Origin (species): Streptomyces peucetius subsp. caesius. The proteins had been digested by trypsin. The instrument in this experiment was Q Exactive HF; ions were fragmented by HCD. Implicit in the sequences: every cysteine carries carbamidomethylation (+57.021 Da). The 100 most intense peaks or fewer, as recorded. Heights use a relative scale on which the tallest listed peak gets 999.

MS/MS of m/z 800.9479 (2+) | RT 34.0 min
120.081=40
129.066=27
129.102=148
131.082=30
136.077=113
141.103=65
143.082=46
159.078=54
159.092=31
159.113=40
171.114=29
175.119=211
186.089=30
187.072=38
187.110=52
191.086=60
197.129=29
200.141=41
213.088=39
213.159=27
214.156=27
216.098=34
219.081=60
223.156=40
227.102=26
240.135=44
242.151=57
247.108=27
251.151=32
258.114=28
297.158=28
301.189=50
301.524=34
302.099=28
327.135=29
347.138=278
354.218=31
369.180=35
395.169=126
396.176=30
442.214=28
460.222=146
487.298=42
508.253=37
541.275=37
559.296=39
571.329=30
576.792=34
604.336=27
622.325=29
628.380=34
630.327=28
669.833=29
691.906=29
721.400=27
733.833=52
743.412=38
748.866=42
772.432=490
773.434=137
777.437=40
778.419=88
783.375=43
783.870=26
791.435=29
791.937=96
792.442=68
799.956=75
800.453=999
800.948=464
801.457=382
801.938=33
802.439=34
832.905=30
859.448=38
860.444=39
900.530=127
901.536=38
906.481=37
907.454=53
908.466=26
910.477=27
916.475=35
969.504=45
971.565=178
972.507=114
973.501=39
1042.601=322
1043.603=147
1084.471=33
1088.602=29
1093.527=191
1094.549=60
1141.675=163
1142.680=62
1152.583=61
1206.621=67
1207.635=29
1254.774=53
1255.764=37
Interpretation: SMQLVAAKPAGASTLR
Assignment confidence: 0.99
Alternatives: none
Modified residues: none | Elemental formula: C68H121N21O21S | Mass error: +2.9 ppm | Intensity explained: 51% | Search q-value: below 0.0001 | Precursor neutral mass: 1599.881 Da
Assigned peaks: AG internal = 129.07; AS-CO internal = 131.08; AA internal = 143.08; AS internal = 159.08; VA internal = 171.11; y(1) = 175.12; a(2) = 191.09; AK internal = 200.14; LV internal = 213.16; QL-CO internal = 214.16; GAS internal = 216.10; b(2) = 219.08; QL internal = 242.15; PAGA internal = 297.16; b(3) = 347.14; b(4)-H2O = 442.21; b(4) = 460.22; b(5)-H2O = 541.28; b(5) = 559.30; y(12)^2 = 571.33; y(6) = 604.34; b(6) = 630.33; y(14)^2 = 691.91; y(8) = 772.43; y(8) iso1 = 773.43; precursor-H2O^2 = 791.94; precursor-H2O^2 iso1 = 792.44; precursor^2 = 800.95; precursor^2 iso1 = 801.46; y(9) = 900.53; y(9) iso1 = 901.54; y(10) = 971.57; y(11) = 1042.60; y(11) iso1 = 1043.60; y(12) = 1141.68; y(12) iso1 = 1142.68; y(13) = 1254.77